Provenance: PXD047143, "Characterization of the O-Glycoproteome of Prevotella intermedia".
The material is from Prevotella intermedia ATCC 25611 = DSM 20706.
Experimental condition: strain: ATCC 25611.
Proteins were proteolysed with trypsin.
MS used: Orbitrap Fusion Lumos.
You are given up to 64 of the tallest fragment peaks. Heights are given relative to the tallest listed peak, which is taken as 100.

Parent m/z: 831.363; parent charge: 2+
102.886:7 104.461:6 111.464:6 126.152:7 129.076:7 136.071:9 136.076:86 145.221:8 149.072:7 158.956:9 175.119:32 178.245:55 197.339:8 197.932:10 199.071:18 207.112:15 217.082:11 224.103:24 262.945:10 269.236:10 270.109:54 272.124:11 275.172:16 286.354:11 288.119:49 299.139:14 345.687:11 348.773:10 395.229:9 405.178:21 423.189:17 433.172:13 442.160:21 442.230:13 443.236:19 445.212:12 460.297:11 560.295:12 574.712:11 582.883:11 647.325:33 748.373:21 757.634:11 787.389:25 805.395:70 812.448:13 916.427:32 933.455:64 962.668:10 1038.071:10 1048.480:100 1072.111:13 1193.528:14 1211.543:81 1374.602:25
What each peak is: 175.119: y1 +R, 560.295: y4 +TFH, 647.325: y5 +S, 748.373: y6 +T, 805.395: y7 +G, 933.455: y8 +Q, 1048.480: y9 +D, 1211.543: y10 +Y, 1374.602: y11 +Y, 217.082: b2 +ES, 288.119: b3 +A, 787.389: y7-18, 916.427: y8-17, 1193.528: y10-18, 199.071: b2-18, 270.109: b3-18, 433.172: b4-18, 442.160: int. YYD, 136.076: imm. Y
Suggested sequence: ESAYYDQGTSTFHR - secure, 99%
Calculated mass: 1660.7118 Da
Intensity explained: 63%
Measured neutral mass: 1660.711 Da